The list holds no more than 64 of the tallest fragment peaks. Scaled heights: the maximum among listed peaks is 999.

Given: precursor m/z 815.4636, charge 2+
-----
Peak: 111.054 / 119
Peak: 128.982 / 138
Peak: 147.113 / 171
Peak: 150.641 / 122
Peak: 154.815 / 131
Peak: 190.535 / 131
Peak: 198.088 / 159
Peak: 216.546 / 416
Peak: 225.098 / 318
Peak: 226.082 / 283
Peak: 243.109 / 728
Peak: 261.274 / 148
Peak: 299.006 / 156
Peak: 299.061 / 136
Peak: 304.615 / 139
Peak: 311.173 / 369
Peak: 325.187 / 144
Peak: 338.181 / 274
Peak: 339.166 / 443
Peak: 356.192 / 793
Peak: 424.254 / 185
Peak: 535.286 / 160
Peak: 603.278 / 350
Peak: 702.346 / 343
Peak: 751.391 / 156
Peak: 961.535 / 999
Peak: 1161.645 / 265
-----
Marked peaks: 961.535 (y_8+), 356.192 (b_3+), 243.109 (b_2+), 339.166 (b_3-NH3+), 603.278 (PINYD internal), 702.346 (PINYDV internal), 225.098 (b_2-H2O+), 226.082 (b_2-NH3+), 338.181 (b_3-H2O+), 1161.645 (y_10+), 424.254 (VPIN internal), 147.113 (y_1+), 751.391 (y_6+), 325.187 (PIN internal)
Candidates:
  QNLITVPINYDVIK - 90%
Elemental formula: C75H124N18O22; Theoretical neutral mass: 1628.9138 Da; Mass error: -0.7 ppm; Precursor neutral mass: 1628.913 Da; Order not shown by the fragments: Q1-N2, T5-V6, P7-I8, N9-I13

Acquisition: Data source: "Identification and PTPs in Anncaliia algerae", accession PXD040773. Biological source: Anncaliia algerae. Recorded for this sample: material: purified polar tubes from germinated spores; extract: sequential extract: 2.5% SDS, then 2.5% SDS with 100 mM DTT. Protein cleavage by trypsin. Fragmentation by HCD; spectra measured on Q Exactive HF.